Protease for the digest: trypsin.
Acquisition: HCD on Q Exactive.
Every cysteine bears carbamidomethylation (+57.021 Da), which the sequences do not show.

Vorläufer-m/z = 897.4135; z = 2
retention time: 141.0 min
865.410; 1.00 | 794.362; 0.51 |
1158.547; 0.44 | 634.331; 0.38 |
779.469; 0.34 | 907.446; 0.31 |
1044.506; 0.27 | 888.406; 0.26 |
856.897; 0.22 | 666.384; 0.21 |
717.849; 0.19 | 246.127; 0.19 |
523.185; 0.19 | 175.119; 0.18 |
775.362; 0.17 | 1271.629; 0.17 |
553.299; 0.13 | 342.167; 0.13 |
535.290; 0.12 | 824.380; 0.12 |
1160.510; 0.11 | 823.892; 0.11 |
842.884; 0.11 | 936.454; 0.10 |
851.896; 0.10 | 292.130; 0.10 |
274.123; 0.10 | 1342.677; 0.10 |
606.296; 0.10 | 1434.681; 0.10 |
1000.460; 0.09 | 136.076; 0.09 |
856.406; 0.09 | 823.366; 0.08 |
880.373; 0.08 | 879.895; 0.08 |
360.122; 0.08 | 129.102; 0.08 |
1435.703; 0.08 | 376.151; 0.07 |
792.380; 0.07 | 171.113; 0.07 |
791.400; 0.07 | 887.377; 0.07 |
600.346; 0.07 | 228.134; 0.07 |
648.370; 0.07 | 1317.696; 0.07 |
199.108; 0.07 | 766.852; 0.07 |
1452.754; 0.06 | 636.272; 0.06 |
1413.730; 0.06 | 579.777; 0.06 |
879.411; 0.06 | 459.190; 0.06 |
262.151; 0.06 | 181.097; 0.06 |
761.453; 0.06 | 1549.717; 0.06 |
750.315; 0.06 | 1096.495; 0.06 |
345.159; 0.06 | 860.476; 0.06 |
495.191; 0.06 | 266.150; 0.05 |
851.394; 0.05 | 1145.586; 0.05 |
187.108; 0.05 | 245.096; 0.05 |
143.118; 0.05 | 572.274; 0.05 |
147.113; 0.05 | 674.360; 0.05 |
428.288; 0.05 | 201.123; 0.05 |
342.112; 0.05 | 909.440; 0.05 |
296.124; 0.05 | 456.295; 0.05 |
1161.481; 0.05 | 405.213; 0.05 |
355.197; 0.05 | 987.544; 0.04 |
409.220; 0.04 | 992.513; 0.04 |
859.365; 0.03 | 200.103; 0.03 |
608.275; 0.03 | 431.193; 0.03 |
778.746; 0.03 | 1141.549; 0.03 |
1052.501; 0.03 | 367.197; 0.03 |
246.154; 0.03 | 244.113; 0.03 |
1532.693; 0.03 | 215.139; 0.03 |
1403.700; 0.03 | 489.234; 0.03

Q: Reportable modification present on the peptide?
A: Yes, it bears oxidation on M1.

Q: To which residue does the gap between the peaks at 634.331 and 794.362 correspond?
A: The peaks are 160.031 apart, matching cysteine (C) with carbamidomethylation with residue mass 160.031.

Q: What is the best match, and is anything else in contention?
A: M[+15.9949]PDYINHICPQFSR, 0.99

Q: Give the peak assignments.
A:
ion	m/z
imm Y	136.076
y1	175.119
b2-CH4SO	181.097
internal-IN	228.134
b2	245.096
internal-IC-CO	246.127
y2	262.151
internal-IC	274.123
b3-CH4SO	296.124
b3-H2O	342.112
b3	360.122
internal-PDY	376.151
y3	409.220
b4-CH4SO	459.190
internal-PDYI	489.234
a4	495.191
b4	523.185
b5-CH4SO	572.274
y9++	579.777
a5	608.275
y5	634.331
b5	636.272
y11++	717.849
b6	750.315
y12-NH3++	766.852
y12++	775.362
y6	794.362
y13++	823.892
precursor-CH4SO++	865.410
b7	887.377
precursor-H2O++	888.406
y7	907.446
b8-CH4SO	936.454
b8	1000.460
y8	1044.506
b9-CH4SO	1096.495
y9	1158.547
y10	1271.629
y11	1434.681
y12	1549.717

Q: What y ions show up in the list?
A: y1, y2, y3, y5, y6, y7, y8, y9, y10, y11, y12 and y13.